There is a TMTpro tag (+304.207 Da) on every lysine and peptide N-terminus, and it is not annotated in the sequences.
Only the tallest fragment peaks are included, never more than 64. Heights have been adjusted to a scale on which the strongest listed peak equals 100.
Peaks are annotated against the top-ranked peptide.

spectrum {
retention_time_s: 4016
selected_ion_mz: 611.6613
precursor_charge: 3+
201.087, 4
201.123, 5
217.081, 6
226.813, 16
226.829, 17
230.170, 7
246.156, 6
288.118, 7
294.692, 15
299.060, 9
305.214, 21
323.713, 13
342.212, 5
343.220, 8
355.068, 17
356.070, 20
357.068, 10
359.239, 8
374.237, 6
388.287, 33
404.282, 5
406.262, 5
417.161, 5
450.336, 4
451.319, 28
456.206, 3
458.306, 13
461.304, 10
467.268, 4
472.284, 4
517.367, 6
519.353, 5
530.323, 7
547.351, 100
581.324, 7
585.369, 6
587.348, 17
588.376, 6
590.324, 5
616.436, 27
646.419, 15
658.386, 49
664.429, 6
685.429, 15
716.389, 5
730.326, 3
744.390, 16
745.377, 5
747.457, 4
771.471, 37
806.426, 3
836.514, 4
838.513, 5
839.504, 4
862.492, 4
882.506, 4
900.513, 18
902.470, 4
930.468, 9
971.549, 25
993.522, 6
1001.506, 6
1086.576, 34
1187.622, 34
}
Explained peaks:
294.692 y2++
305.214 intact tag
343.220 y3++
451.319 y1
581.324 b2
588.376 y2
590.324 precursor-CH4SO+++
685.429 y3
716.389 a3
744.390 b3
839.504 y5-CH4SO
902.470 a4
930.468 b4
1001.506 b5
Proposed sequence: FEYWAM(ox)PHK [90%]
Molecular formula: C75[13C]14H127N15[15N]4O20S; Share of listed intensity explained: 18%; Bonds covered: 7 of 8; Measured neutral mass: 1831.962 Da

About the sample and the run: Proteolysis was carried out with trypsin. Instrument | Orbitrap Fusion Lumos.